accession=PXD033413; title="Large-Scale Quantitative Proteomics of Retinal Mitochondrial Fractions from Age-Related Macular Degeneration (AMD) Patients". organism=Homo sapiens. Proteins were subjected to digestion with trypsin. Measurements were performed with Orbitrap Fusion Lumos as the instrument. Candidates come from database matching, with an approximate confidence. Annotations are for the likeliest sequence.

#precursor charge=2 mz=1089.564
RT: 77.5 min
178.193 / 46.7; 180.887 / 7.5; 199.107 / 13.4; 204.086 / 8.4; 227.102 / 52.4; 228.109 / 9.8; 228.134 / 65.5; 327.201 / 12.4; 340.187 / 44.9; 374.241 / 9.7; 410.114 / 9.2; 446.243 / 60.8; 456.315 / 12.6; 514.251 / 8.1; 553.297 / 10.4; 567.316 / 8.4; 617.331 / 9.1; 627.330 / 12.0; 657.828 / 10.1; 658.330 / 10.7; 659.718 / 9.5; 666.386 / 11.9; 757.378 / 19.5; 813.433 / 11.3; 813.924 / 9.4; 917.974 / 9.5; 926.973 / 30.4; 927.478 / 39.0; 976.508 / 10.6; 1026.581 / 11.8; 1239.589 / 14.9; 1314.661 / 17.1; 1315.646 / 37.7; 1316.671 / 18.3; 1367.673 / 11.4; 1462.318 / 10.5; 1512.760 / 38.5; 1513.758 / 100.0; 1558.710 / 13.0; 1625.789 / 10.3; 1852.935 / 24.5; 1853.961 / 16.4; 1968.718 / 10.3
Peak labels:
m/z 374.24: y3
m/z 1314.66: y11
m/z 657.83: y11^2+
m/z 1512.76: y13
m/z 813.43: y14^2+
m/z 228.13: b2
m/z 327.20: b3
m/z 553.30: b5
m/z 666.39: b6
m/z 917.97: y16-NH3^2+
m/z 340.19: PEL internal
m/z 658.33: y11^2+ isotope
Rank 1: INVPELPTPDEDNKLEVQK (highly likely)
PTMs: none | Elemental formula: C95H156N24O34 | Theoretical neutral mass: 2177.1216 Da | Explained intensity: 28% | Bond coverage: 6 of 18 | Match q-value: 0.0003 | Protein's organism: Homo sapiens